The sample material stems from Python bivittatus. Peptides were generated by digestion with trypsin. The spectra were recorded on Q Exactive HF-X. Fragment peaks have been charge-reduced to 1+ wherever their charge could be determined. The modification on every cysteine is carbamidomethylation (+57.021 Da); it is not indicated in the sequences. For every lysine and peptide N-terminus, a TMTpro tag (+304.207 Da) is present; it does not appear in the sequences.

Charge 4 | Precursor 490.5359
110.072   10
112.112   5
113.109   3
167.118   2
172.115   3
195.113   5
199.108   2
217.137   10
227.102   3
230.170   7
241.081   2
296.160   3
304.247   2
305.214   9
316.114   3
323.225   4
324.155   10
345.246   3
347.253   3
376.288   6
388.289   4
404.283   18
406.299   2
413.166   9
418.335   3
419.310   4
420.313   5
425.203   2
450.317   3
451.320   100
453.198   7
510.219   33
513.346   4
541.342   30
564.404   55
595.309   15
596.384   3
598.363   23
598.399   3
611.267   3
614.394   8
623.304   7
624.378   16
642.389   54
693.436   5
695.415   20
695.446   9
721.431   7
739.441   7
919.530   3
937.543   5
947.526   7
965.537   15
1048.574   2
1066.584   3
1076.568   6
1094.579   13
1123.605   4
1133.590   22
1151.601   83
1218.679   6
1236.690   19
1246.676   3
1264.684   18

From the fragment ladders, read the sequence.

Precursor m/z 490.5359, charge 4+, neutral mass 1958.114 Da.

y ladder (C-terminus first), start = water + proton (19.018):
y1 451.320: +432.302 = K(+304.21)
y2 564.404: +113.084 = L/I
y3 695.446: +131.042 = M
From the last y ion to the whole peptide (MH+): 1263.68 = a gap, not read here

Here is the b series, read from the N-terminus and starting from a proton (1.007):
b1 404.283: +403.276 = V with the terminal +304.21
b2 541.342: +137.059 = H
b3 642.389: +101.047 = T
b4 739.441: +97.052 = P
b6 965.537: +226.096 = a gap, perhaps E + P
b7 1094.579: +129.042 = E
b8 1151.601: +57.022 = G
b9 1264.684: +113.083 = L/I
Last b -> MH+ - H2O (whole peptide): 676.43 = a gap, not read here

Combined: VHTP[gap 226.096]EGLMLK. These steps give only the mass of each gap. Any L could be I.

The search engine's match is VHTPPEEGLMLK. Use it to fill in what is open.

The gap of 226.096 is PE, calculated 226.095.
Total: 1958.116 Da calculated, 1958.114 Da from the precursor.

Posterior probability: 0.99
Explained peaks: {"110.07": "imm. H", "167.12": "int PP-CO", "195.11": "int PP", "199.11": "int TP", "227.10": "int PE", "296.16": "int TPP", "305.21": "cleaved tag", "316.11": "int EEG", "324.16": "int PPE", "376.29": "a1", "404.28": "b1", "413.17": "int PEEG", "425.20": "int TPPE", "451.32": "y1", "453.20": "int PPEE", "510.22": "int PPEEG", "513.35": "a2", "541.34": "b2", "564.40": "y2", "614.39": "a3", "623.30": "int PPEEGL", "624.38": "b3-H2O", "642.39": "b3", "695.45": "y3", "721.43": "b4-H2O", "739.44": "b4", "937.54": "a6", "947.53": "b6-H2O", "965.54": "b6", "1066.58": "a7", "1076.57": "b7-H2O", "1094.58": "b7", "1123.61": "a8", "1133.59": "b8-H2O", "1151.60": "b8", "1236.69": "a9", "1246.68": "b9-H2O", "1264.68": "b9"}